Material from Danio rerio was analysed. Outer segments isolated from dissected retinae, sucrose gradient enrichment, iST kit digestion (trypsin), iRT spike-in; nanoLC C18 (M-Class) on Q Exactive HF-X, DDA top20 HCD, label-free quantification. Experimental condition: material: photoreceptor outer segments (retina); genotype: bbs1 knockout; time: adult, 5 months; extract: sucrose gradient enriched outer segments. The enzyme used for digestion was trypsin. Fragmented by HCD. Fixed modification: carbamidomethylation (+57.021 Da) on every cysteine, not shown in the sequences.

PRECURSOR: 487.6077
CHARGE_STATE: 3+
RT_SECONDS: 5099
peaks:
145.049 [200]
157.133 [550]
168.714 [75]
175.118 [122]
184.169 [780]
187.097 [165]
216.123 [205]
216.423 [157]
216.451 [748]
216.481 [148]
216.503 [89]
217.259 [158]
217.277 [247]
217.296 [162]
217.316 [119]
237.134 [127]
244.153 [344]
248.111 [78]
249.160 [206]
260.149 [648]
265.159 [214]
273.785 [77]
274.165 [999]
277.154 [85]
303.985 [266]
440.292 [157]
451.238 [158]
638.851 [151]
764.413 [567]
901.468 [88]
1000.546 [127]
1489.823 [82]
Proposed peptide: ALYIVHPTMFIR - 90%
Formula: C70H109N17O15S; Calculated mass: 1459.8010 Da; Bonds covered: 5 of 11; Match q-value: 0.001; Protein match: Arhgap1 protein (arhgap1, Q568D8); Protein positions: 157-168; Species: Danio rerio; Neutral mass: 1459.801 Da; Order not fixed by the main ion series: A1-L2, Y3-I4, P7-I11
Marked peaks: a2 157.133, y1 175.118, y7^2 451.238, y10^2 638.851, y6 764.413, y7 901.468, y8 1000.546